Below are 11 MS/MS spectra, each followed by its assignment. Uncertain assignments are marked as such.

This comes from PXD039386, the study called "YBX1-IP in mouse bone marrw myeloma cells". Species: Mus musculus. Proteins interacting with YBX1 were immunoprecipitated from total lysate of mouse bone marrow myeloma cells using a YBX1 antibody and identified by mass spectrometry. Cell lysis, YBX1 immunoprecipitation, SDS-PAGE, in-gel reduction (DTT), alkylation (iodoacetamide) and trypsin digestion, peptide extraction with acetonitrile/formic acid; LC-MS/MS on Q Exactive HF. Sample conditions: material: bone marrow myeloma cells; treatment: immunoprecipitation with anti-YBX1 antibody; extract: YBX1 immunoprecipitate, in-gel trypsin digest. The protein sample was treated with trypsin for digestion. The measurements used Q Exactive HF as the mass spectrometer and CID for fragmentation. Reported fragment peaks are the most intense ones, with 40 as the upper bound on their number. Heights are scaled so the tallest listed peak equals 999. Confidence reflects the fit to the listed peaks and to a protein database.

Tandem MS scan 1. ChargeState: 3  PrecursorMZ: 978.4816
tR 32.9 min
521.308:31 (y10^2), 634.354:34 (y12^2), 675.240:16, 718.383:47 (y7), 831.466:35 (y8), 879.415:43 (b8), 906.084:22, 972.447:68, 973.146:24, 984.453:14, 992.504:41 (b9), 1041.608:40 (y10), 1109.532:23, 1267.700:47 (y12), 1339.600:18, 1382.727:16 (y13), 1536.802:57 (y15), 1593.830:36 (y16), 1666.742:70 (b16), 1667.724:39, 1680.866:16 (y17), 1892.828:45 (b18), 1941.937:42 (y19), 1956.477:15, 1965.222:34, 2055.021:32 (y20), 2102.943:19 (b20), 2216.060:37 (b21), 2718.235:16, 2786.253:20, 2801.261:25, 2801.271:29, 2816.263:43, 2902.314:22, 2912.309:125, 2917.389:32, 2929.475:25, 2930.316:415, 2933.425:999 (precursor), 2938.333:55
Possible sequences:
1. GC[Carbamidomethyl]HNSPLLLC[Carbamidomethyl]TSGPGDPEPLLGTVSQAR 0.90
Modifications: carbamidomethylation on C2 and carbamidomethylation on C10 | Theoretical neutral mass: 2932.4171 Da | Bonds covered: 10 of 27

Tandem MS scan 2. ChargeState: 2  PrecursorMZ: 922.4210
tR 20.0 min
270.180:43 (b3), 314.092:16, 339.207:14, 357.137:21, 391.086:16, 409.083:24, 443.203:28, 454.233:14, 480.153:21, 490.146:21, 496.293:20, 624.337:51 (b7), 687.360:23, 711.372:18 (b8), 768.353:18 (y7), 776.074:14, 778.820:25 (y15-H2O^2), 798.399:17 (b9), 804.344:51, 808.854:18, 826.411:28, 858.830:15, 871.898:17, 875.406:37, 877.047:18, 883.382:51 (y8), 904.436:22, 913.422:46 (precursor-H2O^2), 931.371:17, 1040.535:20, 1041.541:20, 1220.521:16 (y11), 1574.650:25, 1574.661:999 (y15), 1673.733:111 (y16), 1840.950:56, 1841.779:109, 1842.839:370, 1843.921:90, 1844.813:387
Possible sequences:
1. GLVPAGESSYDTGGENYK 0.90
Modifications: none | Theoretical neutral mass: 1842.8272 Da | Bonds covered: 7 of 17

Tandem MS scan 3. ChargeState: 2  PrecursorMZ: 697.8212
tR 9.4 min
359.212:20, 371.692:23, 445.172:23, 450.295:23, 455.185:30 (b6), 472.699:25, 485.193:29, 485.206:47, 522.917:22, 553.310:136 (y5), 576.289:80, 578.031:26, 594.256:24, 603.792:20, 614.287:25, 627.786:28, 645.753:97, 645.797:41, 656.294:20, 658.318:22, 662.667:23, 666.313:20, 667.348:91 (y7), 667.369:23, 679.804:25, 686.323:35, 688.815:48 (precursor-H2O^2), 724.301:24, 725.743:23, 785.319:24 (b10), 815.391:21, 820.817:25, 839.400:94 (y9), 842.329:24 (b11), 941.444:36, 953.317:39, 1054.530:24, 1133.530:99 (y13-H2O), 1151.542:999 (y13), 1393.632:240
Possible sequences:
1. GGEPGGTGDGGPPPSR 0.90
Modifications: none | Theoretical neutral mass: 1393.6222 Da | Bonds covered: 6 of 15

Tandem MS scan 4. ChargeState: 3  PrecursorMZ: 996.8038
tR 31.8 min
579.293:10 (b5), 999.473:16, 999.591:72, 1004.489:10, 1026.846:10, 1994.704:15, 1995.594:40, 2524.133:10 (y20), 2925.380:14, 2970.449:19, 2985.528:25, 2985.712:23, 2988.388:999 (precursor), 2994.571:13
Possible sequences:
1. IGFFNQQYAEQLHM[Oxidation]EETPTEYLQR 0.60
2. anything else 0.40

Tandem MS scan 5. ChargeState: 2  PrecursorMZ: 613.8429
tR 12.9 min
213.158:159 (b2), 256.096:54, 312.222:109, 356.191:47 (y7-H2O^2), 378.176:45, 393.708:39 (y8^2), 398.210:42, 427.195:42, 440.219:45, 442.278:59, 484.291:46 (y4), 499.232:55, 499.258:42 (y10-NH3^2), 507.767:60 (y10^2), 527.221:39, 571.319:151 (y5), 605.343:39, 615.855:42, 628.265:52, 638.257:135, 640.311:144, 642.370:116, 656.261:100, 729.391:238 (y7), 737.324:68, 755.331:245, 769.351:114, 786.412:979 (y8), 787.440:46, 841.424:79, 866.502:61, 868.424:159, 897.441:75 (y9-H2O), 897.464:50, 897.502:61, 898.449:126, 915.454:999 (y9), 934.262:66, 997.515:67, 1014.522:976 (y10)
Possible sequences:
1. LVVEGSASSHIK 0.99
Modifications: none | Theoretical neutral mass: 1225.6667 Da | Bonds covered: 6 of 11

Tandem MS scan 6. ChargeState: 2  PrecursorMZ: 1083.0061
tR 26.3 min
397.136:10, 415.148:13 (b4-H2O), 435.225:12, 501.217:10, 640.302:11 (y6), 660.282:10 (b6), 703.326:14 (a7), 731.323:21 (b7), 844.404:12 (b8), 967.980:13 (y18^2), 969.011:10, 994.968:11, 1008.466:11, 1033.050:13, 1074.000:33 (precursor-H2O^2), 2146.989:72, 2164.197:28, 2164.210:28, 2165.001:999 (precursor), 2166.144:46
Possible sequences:
1. DDTTLNALNTLHESSYDAGK 0.90
Modifications: none | Theoretical neutral mass: 2163.9920 Da | Bonds covered: 5 of 19

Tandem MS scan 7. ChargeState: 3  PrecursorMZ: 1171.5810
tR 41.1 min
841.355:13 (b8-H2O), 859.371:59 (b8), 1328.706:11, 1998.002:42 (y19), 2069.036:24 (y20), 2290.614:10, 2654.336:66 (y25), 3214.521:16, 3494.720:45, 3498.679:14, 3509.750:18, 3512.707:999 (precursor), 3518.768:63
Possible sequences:
1. ISVEDADEPPMFLAPSYIHEVQENAAAGTVVGR 0.60
2. anything else 0.40

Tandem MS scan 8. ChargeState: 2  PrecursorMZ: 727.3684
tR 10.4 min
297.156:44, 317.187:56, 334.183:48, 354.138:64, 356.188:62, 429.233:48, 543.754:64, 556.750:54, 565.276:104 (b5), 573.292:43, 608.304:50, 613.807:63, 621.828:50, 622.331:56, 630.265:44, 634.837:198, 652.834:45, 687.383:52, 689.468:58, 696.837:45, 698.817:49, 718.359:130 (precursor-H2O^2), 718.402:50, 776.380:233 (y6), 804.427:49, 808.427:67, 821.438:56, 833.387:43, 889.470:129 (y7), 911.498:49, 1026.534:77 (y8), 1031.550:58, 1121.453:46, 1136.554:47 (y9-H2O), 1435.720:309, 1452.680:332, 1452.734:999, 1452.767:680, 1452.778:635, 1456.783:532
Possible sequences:
1. ADIQHLEEDKQK 0.90
Modifications: none | Theoretical neutral mass: 1452.7209 Da | Bonds covered: 3 of 11

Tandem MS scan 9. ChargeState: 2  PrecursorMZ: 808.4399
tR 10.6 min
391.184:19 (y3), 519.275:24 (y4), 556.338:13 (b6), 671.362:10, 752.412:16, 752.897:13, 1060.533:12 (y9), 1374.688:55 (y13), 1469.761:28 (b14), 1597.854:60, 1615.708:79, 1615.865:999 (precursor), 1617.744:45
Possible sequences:
1. LKGGSLGENQIKDEK 0.90
Modifications: none | Theoretical neutral mass: 1614.8577 Da | Bonds covered: 5 of 14

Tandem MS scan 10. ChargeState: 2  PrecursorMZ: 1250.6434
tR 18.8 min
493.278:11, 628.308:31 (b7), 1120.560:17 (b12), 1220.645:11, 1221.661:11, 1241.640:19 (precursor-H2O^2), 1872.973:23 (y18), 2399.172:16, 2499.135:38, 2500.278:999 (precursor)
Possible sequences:
1. ASQQAAAPQPAVPGQPQQGSFVAHK 0.60
2. anything else 0.40

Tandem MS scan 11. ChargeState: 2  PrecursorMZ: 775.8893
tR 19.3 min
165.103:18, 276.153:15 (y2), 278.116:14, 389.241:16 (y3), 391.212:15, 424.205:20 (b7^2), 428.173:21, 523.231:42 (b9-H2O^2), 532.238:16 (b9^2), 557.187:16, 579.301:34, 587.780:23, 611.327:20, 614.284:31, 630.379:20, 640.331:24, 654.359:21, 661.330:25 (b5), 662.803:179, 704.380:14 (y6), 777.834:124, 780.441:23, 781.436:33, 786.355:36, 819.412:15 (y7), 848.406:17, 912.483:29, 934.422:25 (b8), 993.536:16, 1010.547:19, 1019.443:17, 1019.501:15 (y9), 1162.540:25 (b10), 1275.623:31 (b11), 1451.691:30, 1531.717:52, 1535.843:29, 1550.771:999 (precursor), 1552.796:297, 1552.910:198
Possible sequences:
1. LRDFEADSEVIEK 0.90
Modifications: none | Theoretical neutral mass: 1549.7624 Da | Bonds covered: 8 of 12